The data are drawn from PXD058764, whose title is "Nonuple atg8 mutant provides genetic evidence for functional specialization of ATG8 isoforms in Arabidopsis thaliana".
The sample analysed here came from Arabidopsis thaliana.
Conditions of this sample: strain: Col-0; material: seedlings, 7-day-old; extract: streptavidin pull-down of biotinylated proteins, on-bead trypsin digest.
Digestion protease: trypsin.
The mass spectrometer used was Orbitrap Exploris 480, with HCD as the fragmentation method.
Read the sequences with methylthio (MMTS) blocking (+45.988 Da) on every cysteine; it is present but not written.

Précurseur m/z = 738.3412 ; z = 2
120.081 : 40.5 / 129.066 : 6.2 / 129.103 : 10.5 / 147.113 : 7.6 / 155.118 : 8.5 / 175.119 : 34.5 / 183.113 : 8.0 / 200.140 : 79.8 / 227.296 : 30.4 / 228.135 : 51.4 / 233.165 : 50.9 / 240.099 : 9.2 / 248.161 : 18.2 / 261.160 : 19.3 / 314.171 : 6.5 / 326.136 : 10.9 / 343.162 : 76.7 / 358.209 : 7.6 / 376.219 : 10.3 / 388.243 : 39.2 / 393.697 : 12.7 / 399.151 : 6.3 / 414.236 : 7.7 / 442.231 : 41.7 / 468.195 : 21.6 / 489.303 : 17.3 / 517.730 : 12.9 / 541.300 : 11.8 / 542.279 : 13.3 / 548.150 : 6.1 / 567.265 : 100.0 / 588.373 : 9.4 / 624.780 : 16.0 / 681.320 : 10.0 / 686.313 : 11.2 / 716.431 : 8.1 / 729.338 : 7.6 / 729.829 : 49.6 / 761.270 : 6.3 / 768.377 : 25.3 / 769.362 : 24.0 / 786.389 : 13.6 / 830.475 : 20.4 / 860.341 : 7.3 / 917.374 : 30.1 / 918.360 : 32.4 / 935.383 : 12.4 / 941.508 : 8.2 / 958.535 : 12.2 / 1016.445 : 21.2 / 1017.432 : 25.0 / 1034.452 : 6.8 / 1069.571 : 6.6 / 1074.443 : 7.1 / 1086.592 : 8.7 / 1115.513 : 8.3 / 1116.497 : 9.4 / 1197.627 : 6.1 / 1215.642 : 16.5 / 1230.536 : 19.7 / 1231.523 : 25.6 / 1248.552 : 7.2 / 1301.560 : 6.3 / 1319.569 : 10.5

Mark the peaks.
175.12 is y1, 388.24 is y3, 786.39 is y7, 393.70 is y7++, 935.38 is y8, 468.20 is y8++, 1034.45 is y9, 517.73 is y9++, 567.27 is y10++, 1248.55 is y11, 624.78 is y11++, 681.32 is y12++, 228.14 is b2, 343.16 is b3, 442.23 is b4, 541.30 is b5, 1301.56 is b12, 542.28 is y5-H2O, 768.38 is y7-H2O, 769.36 is y7-NH3, 917.37 is y8-H2O, 918.36 is y8-NH3, 1016.45 is y9-H2O, 1017.43 is y9-NH3, 1115.51 is y10-H2O, 1116.50 is y10-NH3, 1230.54 is y11-H2O, 1231.52 is y11-NH3, 326.14 is b3-NH3, 200.14 is a2, 414.24 is a4, 729.34 is precursor-H2O++, 729.83 is precursor-NH3++, 314.17 is int DVV, 399.15 is int PEGD

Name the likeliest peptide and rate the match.
* NIDVVCPEGDGRR: confident

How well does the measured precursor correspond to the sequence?
Using the theoretical m/z of 738.3401, one obtains an error of +1.5 ppm.

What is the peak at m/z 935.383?
m/z: 935.383 | Ion: y8 | Description: the last 8 residues (CPEGDGRR), charge 1+

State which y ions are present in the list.
y1, y3, y7, y8, y9, y10, y11 and y12.